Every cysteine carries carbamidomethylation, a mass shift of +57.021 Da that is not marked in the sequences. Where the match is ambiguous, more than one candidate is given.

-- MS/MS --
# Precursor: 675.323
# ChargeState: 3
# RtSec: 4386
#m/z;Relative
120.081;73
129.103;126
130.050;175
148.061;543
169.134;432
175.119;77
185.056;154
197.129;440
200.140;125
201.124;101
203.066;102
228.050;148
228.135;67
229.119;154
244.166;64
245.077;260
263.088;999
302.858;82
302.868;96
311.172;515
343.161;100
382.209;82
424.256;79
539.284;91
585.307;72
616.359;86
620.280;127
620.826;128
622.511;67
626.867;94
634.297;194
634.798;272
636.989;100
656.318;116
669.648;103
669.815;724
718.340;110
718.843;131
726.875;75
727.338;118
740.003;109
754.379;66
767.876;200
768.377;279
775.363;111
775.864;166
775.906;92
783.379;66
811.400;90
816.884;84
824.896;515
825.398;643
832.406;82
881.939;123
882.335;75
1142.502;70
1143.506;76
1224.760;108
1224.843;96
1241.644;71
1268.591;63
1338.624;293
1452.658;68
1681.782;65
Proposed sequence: VPPPRS[Phospho]PQAQEAPVNIDE
Match confidence: firm
Modified residues: phosphorylation on S6
Chemical formula: C84H135N24O32P
Theoretical neutral mass: 2022.9412 Da
Share of listed intensity explained: 71%
Backbone bonds with an ion: 8 of 17
Source protein: Microtubule-associated protein 1A (MAP1A, P78559)
Precursor neutral mass: 2022.947 Da
Order not fixed by the main ion series: V1-P2, P3-E11
Peak annotations: 148.061 y1+ +E, 263.088 y2+ +D, 197.129 b2+ +VP, 634.297 b11++, 1338.624 b12+ +A, 669.815 b12++, 718.340 b13++ +P, 767.876 b14++ +V, 824.896 b15++ +N, 130.050 y1-H2O+, 245.077 y2-H2O+, 768.377 y14-H3PO4++, 616.359 b6-H3PO4+, 585.307 b11-H3PO4++, 620.826 b12-H3PO4++, 775.906 b15-H3PO4++, 169.134 a2+, 669.648 precursor-NH3+++, 200.140 NI-CO internal, 201.124 ID-CO internal, 228.135 NI internal, 229.119 ID internal, 311.172 PVN internal, 343.161 NID internal, 382.209 APVN internal, 424.256 PVNI internal, 539.284 PVNID internal, 634.798 b11++ isotope, 718.843 b13++ isotope, 825.398 b15++ isotope

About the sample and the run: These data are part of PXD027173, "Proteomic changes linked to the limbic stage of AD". The analysed material came from Homo sapiens. Conditions of this sample: material: brain tissue, entorhinal cortex; clinical group: Alzheimer's disease (Braak stage III-IV); extract: Fe(III)-IMAC phosphopeptide enrichment. The enzyme used for digestion was trypsin. Fragmentation: HCD; instrument: Q Exactive HF.